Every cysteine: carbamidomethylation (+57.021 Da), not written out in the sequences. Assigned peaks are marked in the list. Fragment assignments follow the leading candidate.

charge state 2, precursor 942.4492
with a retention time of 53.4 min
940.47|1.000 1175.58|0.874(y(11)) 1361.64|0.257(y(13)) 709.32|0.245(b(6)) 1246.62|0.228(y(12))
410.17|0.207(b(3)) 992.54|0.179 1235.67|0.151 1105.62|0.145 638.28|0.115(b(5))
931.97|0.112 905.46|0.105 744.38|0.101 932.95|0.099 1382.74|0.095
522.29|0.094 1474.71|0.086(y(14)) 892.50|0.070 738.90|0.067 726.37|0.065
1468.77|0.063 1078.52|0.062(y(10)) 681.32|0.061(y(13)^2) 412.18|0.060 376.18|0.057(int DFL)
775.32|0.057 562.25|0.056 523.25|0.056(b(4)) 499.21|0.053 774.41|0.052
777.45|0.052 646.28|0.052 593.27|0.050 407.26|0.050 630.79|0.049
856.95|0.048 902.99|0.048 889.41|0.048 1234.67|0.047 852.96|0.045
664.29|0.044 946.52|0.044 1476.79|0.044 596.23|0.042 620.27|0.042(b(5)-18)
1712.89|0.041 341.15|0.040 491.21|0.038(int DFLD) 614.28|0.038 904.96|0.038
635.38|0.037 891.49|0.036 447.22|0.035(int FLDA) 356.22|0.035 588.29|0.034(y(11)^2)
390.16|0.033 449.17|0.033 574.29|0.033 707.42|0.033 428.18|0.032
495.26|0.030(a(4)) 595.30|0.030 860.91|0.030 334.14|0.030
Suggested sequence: FDFLDAPSSESLEDALK
Estimated probability: 90%
PTMs: none; Elemental formula: C84H126N18O31; Precursor error: +0.1 ppm; Bonds covered: 5 of 16; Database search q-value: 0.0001; Precursor neutral mass: 1882.884 Da; Order not shown by the fragments: F1-F3, S8-K17

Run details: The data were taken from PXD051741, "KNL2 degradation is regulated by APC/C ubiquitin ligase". Sample: Arabidopsis thaliana. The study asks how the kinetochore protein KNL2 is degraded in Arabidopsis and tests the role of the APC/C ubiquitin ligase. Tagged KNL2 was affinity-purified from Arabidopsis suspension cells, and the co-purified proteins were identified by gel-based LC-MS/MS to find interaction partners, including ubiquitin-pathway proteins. Recorded for this sample: extract: IgG bead affinity purification, in-gel tryptic digest. Cleaved with trypsin. Acquired on maXis.